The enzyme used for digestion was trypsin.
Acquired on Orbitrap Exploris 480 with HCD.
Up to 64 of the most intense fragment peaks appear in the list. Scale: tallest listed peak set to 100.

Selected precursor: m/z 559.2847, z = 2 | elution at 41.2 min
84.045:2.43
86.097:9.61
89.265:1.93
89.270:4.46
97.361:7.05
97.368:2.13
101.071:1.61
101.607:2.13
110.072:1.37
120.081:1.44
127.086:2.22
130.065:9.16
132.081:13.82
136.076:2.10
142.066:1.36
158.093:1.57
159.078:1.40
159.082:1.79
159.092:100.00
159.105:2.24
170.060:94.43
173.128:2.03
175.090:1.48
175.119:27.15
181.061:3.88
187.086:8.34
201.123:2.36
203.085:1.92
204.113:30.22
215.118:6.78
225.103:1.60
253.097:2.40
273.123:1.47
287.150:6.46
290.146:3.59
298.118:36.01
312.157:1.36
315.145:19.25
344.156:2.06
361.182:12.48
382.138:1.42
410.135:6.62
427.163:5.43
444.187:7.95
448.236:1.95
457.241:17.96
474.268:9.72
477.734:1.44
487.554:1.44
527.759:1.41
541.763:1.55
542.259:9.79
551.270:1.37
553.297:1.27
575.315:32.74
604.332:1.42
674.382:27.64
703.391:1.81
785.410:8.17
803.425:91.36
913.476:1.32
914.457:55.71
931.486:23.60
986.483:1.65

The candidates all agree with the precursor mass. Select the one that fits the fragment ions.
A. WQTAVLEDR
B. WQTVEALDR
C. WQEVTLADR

It's C: WQEVTLADR.

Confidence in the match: 99%
Fragment annotation: immonium E-18 (84.045); immonium L/I (86.097); immonium Q (101.071); y1-17 (158.093); immonium W (159.092); int(VT-28) (173.128); y1 (175.119); int(VT) (201.123); a2 (287.150); y2 (290.146); b2-17 (298.118); b2 (315.145); y3-17 (344.156); y3 (361.182); b3-17 (427.163); b3 (444.187); y4-17 (457.241); y4 (474.268); y5 (575.315); y6 (674.382); y7-18 (785.410); y7 (803.425); y8-18 (913.476); y8-17 (914.457); y8 (931.486)